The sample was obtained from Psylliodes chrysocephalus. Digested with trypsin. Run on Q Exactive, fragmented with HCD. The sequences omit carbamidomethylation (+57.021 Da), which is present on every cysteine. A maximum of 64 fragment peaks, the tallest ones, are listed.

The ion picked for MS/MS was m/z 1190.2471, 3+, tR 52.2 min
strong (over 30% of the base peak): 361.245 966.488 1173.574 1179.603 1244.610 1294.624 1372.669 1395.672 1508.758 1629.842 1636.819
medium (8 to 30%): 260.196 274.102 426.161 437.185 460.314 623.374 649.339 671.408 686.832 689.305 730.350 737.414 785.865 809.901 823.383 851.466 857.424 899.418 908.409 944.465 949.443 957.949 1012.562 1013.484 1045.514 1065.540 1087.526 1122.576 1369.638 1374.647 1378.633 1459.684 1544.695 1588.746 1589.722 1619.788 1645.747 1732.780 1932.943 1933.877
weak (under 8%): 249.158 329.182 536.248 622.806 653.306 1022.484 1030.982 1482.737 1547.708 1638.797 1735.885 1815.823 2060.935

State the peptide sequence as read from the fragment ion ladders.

Precursor neutral mass is 3567.719 Da (m/z 1190.2471, charge state 3+).

From a start of water plus a proton (19.018), the y ions read from the C-terminal end:
y2 260.196: +241.178 = a gap, perhaps K + L/I
y3 361.245: +101.049 = T
y4 460.314: +99.069 = V
y5 623.374: +163.060 = Y
y6 737.414: +114.040 = N
y7 851.466: +114.052 = N
y8 966.488: +115.022 = D
y9 1065.540: +99.052 = V
y10 1122.576: +57.036 = G
y11 1179.603: +57.027 = G
y12 1294.624: +115.021 = D
y13 1395.672: +101.048 = T
y14 1508.758: +113.086 = L/I
y15 1636.819: +128.061 = Q
y16 1735.885: +99.066 = V
Delta (MH+ - last y): 1832.84 = residues not identified by this step

b-ion series, N-terminus onward, starting at 1.007 (a proton):
b? 437.185: +436.178 = residues not identified by this step
b? 536.248: +99.063 = V
b? 649.339: +113.091 = L/I
b? 857.424: +208.085 = a gap, perhaps A + H
b? 944.465: +87.041 = S
b? 1045.514: +101.049 = T
b? 1173.574: +128.060 = Q
b? 1244.610: +71.036 = A
b? 1372.669: +128.059 = Q
b? 1459.684: +87.015 = S
b? 1588.746: +129.062 = E
b? 1732.780: +144.034 = a gap, perhaps G + S
b? 2060.935: +328.155 = residues not identified by this step

Between the cleavages of b 1732.780 and y 1735.885, by the precursor mass: 101.07 = T

Putting the steps together: <gap 436.178>VL<gap 208.085>STQAQSE<gap 144.034>TVQLTDGGVDNNYVT<gap 241.178>. This is not a full sequence. Read L as L or I.

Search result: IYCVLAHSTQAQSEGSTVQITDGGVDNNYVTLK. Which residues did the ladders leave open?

IYC[+57.0215] weighs 436.178, for the gap of 436.178.
AH weighs 208.096, for the gap of 208.085.
GS weighs 144.053, for the gap of 144.034.
LK weighs 241.179, for the gap of 241.178.
The whole peptide comes to 3567.715 Da, against 3567.719 measured.

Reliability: 0.99
Fragment annotation: 260.196: y2, 361.245: y3, 460.314: y4, 623.374: y5, 737.414: y6, 851.466: y7, 966.488: y8, 1065.540: y9, 1122.576: y10, 1179.603: y11, 1294.624: y12, 1395.672: y13, 1508.758: y14, 1636.819: y15, 1735.885: y16, 437.185: b3, 536.248: b4, 649.339: b5, 857.424: b7, 944.465: b8, 1045.514: b9, 1173.574: b10, 1244.610: b11, 622.806: b11^2+, 1372.669: b12, 686.832: b12^2+, 1459.684: b13, 730.350: b13^2+, 1588.746: b14, 1645.747: b15, 823.383: b15^2+, 1732.780: b16, 1932.943: b18, 2060.935: b19, 1030.982: b19^2+, 1087.526: b20^2+, 1378.633: y13-NH3, 1619.788: y15-NH3, 809.901: y15-H2O^2+, 785.865: b14-H2O^2+, 1815.823: b17-H2O, 908.409: b17-H2O^2+, 957.949: b18-H2O^2+, 1022.484: b19-NH3^2+, 249.158: a2, 274.102: internal SEG, 329.182: internal TVQ